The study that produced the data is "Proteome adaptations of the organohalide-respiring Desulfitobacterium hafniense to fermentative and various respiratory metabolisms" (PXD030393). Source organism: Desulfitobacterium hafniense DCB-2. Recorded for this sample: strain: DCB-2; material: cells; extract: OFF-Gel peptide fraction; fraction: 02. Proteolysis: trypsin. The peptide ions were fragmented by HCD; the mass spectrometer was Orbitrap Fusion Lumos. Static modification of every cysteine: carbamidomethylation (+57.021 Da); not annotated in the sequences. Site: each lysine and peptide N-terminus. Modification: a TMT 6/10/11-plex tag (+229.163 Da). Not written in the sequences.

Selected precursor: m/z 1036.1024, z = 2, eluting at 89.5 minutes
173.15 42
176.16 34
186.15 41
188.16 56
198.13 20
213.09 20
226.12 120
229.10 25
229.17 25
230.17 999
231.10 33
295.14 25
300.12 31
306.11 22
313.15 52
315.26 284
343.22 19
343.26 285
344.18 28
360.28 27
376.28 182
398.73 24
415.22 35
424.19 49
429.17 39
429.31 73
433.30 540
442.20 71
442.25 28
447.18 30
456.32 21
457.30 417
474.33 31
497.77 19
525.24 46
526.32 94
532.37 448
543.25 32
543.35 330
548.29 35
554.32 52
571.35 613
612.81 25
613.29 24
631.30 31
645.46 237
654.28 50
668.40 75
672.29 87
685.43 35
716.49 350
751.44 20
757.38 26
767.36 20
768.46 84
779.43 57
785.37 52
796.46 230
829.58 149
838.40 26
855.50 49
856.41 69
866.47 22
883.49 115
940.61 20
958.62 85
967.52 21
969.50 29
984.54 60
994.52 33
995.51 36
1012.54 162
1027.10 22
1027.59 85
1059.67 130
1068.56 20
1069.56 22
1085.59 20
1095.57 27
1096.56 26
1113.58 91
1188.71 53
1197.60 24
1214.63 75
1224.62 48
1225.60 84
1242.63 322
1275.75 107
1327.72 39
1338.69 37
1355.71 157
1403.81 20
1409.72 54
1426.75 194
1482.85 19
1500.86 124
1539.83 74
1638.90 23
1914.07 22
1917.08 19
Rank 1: INNPQSETEIAIVGK
Certainty: confident, 99%
Modifications: only the fixed ones; Formula: C85[13C]8H157N21[15N]2O29; Monoisotopic mass: 2070.1727 Da; Error: +8.5 ppm; Organism: Desulfitobacterium hafniense; Precursor neutral mass: 2070.190 Da
Annotated peaks:
- intact tag, 230.17
- b3, 571.35
- y2, 433.30
- y3, 532.37
- b2, 457.30
- y5, 716.49
- a3, 543.35
- b9, 1242.63
- b1, 343.26
- a1, 315.26
- y4, 645.46
- b5, 796.46
- b11, 1426.75
- y1, 376.28
- b7, 1012.54
- b10, 1355.71
- y6, 829.58
- y8, 1059.67
- y12, 1500.86
- internal-PQ, 226.12
- b6, 883.49
- y10, 1275.75
- b8, 1113.58
- internal-PQSETE, 672.29
- precursor-NH3^2, 1027.59
- y7, 958.62
- a5, 768.46
- b9-NH3, 1225.60
- b4, 668.40
- a9, 1214.63
- b12, 1539.83
- a2, 429.31
- internal-PQSE, 442.20
- a7, 984.54
- b5-NH3, 779.43
- b11-NH3, 1409.72
- y9, 1188.71
- internal-PQS, 313.15
- b3-NH3, 554.32
- a6, 855.50
- b9-H2O, 1224.62
- a10, 1327.72
- b10-NH3, 1338.69
- b7-NH3, 995.51
- internal-TEIA, 415.22
- b7-H2O, 994.52
- internal-ET, 231.10
- internal-PQSET, 543.25
- internal-SETE, 447.18
- internal-TEI, 344.18
- b8-H2O, 1095.57
- b8-NH3, 1096.56
- internal-PQS-H2O, 295.14
- internal-NN, 229.10
- b13, 1638.90
- b6-NH3, 866.47
- precursor-H2O^2, 1027.10
- y7-H2O, 940.61
- y11, 1403.81
- internal-PQ-CO, 198.13
- internal-ET-H2O, 213.09
- a8, 1085.59
- y12-H2O, 1482.85